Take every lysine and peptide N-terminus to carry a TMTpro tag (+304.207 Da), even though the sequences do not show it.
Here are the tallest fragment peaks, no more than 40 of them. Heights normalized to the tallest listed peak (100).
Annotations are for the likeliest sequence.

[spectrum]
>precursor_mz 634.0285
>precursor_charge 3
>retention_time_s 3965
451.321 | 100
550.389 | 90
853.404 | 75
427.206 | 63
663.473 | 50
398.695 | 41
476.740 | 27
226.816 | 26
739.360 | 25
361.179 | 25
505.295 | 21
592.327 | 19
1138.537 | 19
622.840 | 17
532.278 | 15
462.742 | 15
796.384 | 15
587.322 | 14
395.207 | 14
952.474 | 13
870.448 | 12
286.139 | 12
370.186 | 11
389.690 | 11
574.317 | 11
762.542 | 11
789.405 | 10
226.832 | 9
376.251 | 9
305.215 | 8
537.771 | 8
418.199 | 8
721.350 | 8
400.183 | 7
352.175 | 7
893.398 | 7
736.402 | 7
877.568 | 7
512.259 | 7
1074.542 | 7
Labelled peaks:
- 451.32: y1 +K
- 550.39: y2 +V
- 663.47: y3 +L
- 762.54: y4 +V
- 877.57: y5 +D
- 376.25: b1 +A
- 505.30: b2 +E
- 592.33: b3 +S
- 739.36: b4 +M(+15.99)
- 796.38: b5 +G
- 853.40: b6 +G
- 952.47: b7 +V
- 1138.54: b9 +AD
- 574.32: b3-H2O
- 721.35: b4-H2O
- 789.41: b6-CH4SO
- 1074.54: b9-CH4SO
- 286.14: VAD internal
- 305.22: cleaved tag
Best match: AESM(+15.99)GGVADVLVK, probability 0.99
Formula: C70[13C]14H144N16[15N]4O26S; Precursor error: +0.2 ppm; Order not shown by the fragments: none

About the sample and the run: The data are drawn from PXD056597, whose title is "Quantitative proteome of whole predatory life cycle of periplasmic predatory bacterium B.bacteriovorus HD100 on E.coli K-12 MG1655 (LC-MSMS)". organism=Bdellovibrio bacteriovorus HD100. Recorded for this sample: strain: HD100 and K-12 MG1655; material: cell pellet; genotype: wild type; medium: Ca/HEPES buffer. Proteolytic enzyme: trypsin. Data were collected on Orbitrap Fusion Lumos.